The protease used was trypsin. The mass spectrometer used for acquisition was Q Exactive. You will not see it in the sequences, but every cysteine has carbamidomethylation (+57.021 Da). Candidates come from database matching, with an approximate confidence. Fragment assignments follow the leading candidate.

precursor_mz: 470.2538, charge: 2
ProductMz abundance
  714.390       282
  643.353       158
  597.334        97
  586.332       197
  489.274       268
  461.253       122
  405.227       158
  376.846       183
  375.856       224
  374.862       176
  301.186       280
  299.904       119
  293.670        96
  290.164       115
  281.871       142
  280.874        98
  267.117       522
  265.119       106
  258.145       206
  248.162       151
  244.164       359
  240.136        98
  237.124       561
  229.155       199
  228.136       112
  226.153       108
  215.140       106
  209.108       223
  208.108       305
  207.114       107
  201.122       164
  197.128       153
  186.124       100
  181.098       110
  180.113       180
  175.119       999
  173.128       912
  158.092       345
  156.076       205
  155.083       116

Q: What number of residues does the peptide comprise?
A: Length: 10 residues.

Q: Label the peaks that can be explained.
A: 175.119 -> y1 | 158.092 -> y1-NH3 | 208.108 -> b2-H2O | 714.390 -> y8 | 489.274 -> y5 | 258.145 -> internal SGI | 586.332 -> y6 | 643.353 -> y7 | 461.253 -> prec-H2O(2+) | 240.136 -> internal SGI-H2O | 293.670 -> y6(2+)

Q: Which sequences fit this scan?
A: QPAGPGSGIR, 99%

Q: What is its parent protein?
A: Inactive C-alpha-formylglycine-generating enzyme 2 (SUMF2, Q8NBJ7), residues 128 to 137.